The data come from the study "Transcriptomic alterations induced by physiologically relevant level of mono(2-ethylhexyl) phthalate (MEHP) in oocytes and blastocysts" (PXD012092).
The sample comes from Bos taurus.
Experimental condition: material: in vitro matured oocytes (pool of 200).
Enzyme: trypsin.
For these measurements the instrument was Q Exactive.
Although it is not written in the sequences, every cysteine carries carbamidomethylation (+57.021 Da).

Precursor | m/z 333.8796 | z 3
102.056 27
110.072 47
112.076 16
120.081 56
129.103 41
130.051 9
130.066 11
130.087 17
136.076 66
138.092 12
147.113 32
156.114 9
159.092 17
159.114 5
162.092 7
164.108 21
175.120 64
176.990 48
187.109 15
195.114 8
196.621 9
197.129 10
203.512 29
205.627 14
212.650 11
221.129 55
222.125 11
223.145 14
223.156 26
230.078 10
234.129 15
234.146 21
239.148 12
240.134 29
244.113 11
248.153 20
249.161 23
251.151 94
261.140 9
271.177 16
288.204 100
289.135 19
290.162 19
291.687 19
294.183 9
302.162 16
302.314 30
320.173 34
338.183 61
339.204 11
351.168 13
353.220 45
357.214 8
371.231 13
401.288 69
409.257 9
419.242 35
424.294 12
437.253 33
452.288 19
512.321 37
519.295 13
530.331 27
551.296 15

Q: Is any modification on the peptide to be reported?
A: No.

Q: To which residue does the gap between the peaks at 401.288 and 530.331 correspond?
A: Observed 129.043, residue mass 129.043, matched to glutamate (E).

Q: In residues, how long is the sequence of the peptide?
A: It contains 8 residues.

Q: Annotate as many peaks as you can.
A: 175.120 = y1 | 288.204 = y2 | 401.288 = y3 | 530.331 = y4 | 371.231 = b3 | 271.177 = y2-NH3 | 512.321 = y4-H2O | 240.134 = b2-H2O | 353.220 = b3-H2O | 452.288 = b4-H2O | 102.056 = a1

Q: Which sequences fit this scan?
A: EKLVEILR (prob. 0.99)

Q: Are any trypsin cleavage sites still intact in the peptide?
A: Cleavage was missed after K2, for a total of 1.

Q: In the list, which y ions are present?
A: y1, y2, y3 and y4.